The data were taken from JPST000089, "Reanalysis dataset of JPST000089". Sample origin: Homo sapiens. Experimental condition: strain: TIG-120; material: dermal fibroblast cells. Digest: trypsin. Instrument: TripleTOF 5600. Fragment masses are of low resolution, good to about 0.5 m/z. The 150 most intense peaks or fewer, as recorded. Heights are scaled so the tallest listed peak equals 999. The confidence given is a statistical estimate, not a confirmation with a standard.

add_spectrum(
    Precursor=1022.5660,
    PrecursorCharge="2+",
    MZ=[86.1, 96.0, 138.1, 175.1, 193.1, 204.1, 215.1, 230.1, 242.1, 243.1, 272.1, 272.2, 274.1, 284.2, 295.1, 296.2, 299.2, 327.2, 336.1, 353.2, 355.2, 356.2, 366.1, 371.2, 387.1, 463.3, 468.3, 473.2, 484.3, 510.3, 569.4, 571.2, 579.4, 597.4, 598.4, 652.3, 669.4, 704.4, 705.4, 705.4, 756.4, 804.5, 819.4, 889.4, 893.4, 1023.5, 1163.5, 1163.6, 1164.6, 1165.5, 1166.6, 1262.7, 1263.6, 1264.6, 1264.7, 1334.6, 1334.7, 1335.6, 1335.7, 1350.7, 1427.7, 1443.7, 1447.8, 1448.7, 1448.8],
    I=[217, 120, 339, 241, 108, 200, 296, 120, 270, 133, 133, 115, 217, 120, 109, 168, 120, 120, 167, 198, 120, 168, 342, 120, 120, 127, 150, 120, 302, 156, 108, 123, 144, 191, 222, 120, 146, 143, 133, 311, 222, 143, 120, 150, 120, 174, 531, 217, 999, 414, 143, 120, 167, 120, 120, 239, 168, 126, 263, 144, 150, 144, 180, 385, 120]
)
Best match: VPSEPSALVPESAPRPRVR (90%)
Formula: C89H150N28O27; Calculated mass: 2043.1225 Da; Matched intensity: 23%; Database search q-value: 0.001; Source protein: NAC-alpha domain-containing protein 1 (NACAD, O15069); Residues: 1486-1504; Measured neutral mass: 2043.117 Da; Residues the ladder does not order: V1-S3, E4-S6, A7-L8, P10-R17
Interpreted peaks:
- y1, 175.1
- y2, 274.1
- y10, 1164.6
- y11, 1263.6
- y13, 1447.8
- b3, 284.2
- b6, 597.4
- b5 or y4-NH3, 510.3
- Imm-L/I, 86.1
- y10 13C, 1165.5